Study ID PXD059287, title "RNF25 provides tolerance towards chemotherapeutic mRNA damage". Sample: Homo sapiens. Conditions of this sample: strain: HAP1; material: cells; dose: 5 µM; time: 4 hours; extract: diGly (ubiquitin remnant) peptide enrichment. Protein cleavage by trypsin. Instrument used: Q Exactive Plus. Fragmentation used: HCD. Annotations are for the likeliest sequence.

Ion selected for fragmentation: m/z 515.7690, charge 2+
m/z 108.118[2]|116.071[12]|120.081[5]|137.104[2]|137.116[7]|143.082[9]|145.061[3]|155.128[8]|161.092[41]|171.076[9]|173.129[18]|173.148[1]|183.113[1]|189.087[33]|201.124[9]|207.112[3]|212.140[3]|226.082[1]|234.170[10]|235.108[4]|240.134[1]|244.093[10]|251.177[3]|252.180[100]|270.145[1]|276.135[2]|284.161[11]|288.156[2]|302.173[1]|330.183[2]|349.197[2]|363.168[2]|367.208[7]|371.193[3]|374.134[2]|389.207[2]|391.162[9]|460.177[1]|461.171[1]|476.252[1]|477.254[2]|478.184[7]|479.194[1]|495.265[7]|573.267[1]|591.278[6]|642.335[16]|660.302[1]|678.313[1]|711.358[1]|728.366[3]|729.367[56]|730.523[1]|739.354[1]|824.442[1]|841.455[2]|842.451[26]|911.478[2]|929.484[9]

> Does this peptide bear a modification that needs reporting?
Yes. Modification entry: a heavy SILAC label on K9.

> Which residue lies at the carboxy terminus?
Lysine, symbol K.

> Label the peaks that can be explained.
155.128: y1+; 252.180: y2+; 367.208: y3+; 495.265: y4+; 642.335: y5+; 729.367: y6+; 842.451: y7+; 929.484: y8+; 189.087: b2+; 302.173: b3+; 389.207: b4+; 137.116: y1-H2O+; 234.170: y2-H2O+; 349.197: y3-H2O+; 477.254: y4-H2O+; 711.358: y6-H2O+; 824.442: y7-H2O+; 911.478: y8-H2O+; 171.076: b2-H2O+; 284.161: b3-H2O+; 371.193: b4-H2O+; 161.092: a2+; 173.129: int(SL-CO); 183.113: int(SL-H2O); 201.124: int(SL); 207.112: int(SF-CO); 235.108: int(SF); 244.093: int(QD); 270.145: int(SLS-H2O); 276.135: int(FQ); 288.156: int(SLS); 363.168: int(SFQ); 391.162: int(FQD); 476.252: int(LSFQ); 120.081: imm(F)

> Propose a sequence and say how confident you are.
TSLSFQDPK(+8)
Certainty: 0.99

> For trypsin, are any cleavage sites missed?
No, none.

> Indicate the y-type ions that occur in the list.
y1, y2, y3, y4, y5, y6, y7 and y8.

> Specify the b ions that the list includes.
b2, b3 and b4.